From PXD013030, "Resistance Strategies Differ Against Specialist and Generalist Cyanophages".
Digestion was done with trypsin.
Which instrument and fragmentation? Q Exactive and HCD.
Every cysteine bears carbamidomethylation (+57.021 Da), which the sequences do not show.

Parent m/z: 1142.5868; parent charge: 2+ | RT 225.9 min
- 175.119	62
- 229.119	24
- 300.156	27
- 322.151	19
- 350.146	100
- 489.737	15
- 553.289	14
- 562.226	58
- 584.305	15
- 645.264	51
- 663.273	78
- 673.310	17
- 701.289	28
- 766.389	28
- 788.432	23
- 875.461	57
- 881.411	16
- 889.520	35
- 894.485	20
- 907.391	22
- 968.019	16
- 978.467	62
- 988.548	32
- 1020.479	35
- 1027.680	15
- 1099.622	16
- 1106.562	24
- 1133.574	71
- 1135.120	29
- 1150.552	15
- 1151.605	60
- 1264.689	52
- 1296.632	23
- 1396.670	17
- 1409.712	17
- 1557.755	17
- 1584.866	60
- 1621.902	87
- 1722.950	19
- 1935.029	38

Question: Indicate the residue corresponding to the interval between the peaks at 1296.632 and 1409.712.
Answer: Spacing 113.080 -> leucine or isoleucine (L/I), residue mass 113.084.

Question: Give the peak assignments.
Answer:
175.119  y1
788.432  y8
875.461  y9
988.548  y10
1151.605  y11
1264.689  y12
1621.902  y15
1722.950  y16
1935.029  y18
968.019  y18++
350.146  b3
562.226  b5
663.273  b6
907.391  b8
1020.479  b9
1133.574  b10
1296.632  b11
1409.712  b12
645.264  b6-H2O
322.151  a3

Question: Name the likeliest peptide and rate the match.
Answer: (pyro)-QTHPDTPFILYISGSAGVLER (0.99)

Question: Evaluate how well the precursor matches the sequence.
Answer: m/z (calc) = 1142.5841; error = +2.4 ppm.

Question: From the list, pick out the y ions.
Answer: y1, y8, y9, y10, y11, y12, y15, y16 and y18.

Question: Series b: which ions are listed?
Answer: b3, b5, b6, b8, b9, b10, b11 and b12.